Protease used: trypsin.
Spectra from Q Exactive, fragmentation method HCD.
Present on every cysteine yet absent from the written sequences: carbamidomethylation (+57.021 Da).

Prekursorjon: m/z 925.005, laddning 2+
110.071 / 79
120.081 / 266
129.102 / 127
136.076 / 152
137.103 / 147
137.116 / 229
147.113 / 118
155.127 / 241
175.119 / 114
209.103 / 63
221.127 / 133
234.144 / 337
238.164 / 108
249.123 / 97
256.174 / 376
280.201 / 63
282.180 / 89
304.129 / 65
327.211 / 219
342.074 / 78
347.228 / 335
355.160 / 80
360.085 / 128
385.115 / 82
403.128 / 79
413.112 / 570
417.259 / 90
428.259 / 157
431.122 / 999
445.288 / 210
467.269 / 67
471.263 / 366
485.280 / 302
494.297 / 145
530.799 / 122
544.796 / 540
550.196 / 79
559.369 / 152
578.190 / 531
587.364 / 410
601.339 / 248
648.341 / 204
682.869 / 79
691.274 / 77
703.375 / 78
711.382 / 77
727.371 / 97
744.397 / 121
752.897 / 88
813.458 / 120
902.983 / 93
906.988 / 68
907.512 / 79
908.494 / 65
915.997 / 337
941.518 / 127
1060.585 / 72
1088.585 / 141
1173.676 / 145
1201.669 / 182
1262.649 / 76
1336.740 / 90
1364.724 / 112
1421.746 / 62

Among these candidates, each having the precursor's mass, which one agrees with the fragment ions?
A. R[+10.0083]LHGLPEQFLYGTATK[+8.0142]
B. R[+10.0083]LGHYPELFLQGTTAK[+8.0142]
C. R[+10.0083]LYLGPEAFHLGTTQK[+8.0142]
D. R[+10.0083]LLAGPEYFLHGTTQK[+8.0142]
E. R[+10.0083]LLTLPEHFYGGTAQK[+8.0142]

Select A (R[+10.0083]LHGLPEQFLYGTATK[+8.0142]). Series b and y, matched ions: 22 for A, 9 for B, 5 for C, 5 for D and 2 for E.

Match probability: 99%
Ions assigned:
| m/z | ion |
|---|---|
| 110.071 | imm(H) |
| 120.081 | imm(F) |
| 136.076 | imm(Y) |
| 137.116 | y1-H2O |
| 155.127 | y1 |
| 238.164 | y2-H2O |
| 256.174 | y2 |
| 280.201 | b2 |
| 327.211 | y3 |
| 355.160 | internal PEQ |
| 417.259 | b3 |
| 428.259 | y4 |
| 467.269 | y5-H2O |
| 471.263 | b8++ |
| 485.280 | y5 |
| 544.796 | b9++ |
| 559.369 | a5 |
| 587.364 | b5 |
| 601.339 | b10++ |
| 648.341 | y6 |
| 682.869 | b11++ |
| 711.382 | b12++ |
| 744.397 | y7-NH3 |
| 752.897 | b13-H2O++ |
| 813.458 | b7 |
| 908.494 | y8 |
| 915.997 | precursor-H2O++ |
| 941.518 | b8 |
| 1060.585 | a9 |
| 1088.585 | b9 |
| 1173.676 | a10 |
| 1201.669 | b10 |
| 1262.649 | y11 |
| 1336.740 | a11 |
| 1364.724 | b11 |
| 1421.746 | b12 |